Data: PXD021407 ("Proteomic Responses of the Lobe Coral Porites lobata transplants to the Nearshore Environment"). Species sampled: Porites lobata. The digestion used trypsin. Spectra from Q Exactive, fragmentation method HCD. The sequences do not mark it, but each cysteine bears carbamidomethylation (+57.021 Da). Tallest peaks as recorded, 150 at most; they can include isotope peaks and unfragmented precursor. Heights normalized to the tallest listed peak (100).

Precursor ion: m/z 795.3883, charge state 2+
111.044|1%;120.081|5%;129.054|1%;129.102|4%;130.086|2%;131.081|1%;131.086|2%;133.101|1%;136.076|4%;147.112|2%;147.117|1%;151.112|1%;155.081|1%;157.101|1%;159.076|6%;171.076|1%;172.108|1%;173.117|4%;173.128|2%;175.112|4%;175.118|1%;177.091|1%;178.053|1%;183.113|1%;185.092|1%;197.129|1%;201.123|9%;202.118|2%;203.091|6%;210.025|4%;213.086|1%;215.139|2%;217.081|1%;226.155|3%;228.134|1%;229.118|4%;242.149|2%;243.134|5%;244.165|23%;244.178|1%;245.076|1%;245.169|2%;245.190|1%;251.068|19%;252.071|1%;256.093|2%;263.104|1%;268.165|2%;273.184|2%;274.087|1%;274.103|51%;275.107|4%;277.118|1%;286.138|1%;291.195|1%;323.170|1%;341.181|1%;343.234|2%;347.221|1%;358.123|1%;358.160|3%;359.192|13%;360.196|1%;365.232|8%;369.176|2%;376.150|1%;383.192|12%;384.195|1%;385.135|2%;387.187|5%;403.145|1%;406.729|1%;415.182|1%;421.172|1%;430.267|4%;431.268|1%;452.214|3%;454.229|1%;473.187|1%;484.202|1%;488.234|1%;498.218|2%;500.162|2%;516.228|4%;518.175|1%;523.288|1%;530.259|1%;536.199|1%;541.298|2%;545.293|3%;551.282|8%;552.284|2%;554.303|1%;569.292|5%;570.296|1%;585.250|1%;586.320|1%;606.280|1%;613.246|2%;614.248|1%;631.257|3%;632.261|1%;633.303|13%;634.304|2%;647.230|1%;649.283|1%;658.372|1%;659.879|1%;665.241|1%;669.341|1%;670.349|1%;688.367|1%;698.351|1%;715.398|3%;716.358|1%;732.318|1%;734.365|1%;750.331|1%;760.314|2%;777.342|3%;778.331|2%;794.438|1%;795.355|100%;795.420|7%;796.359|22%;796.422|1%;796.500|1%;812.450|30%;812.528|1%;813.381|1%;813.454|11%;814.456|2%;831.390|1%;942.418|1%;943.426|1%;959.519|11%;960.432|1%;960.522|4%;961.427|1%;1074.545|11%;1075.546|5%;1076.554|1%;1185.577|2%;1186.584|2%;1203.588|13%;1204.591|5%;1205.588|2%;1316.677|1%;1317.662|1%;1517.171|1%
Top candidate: TGDIEDFPGLDSVPK (near certain, 99%)
Chemical formula: C70H108N16O26 | Precursor mass error: -0.0 ppm | Matched intensity: 54% | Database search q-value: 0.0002 | Source protein: Rieske domain-containing protein (PLOB_00011257, A0ABN8NBV0) | Neutral mass: 1588.762 Da | Order not shown by the fragments: T1-G2
What each peak is:
F immonium	120.081
y1-H2O	129.102
y1-NH3	130.086
a2	131.081
y1	147.112
int(PG)	155.081
b2	159.076
int(VP)	197.129
int(DI-CO)	201.123
int(IE-CO)	215.139
int(ED-CO)	217.081
y2-H2O	226.155
int(DI)	229.118
int(IE)	243.134
y2	244.165
int(ED)	245.076
y2 M+1	245.169
b3-H2O	256.093
int(DF)	263.104
int(PGL)	268.165
b3	274.103
b3 M+1	275.107
int(GDI)	286.138
y3	343.234
int(DIE)	358.160
a4	359.192
a4 M+1	360.196
b4-H2O	369.176
int(PGLD)	383.192
int(PGLD) M+1	384.195
b4	387.187
y8++	406.729
int(GDIE)	415.182
y4	430.267
y4 M+1	431.268
int(DIED)	473.187
a5	488.234
b5-H2O	498.218
b5	516.228
y5	545.293
int(PGLDSV)	569.292
int(PGLDSV) M+1	570.296
b6-H2O	613.246
b6-H2O M+1	614.248
b6	631.257
b6 M+1	632.261
y6	658.372
y7	715.398
y13++	716.358
a7	750.331
b7-H2O	760.314
b7	778.331
y8	812.450
y8 M+1	813.454
y8 M+2	814.456
y9	959.519
y9 M+1	960.522
y10	1074.545
y10 M+1	1075.546
y10 M+2	1076.554
y11-H2O	1185.577
y11-H2O M+1	1186.584
y11	1203.588
y11 M+1	1204.591
y11 M+2	1205.588
y12	1316.677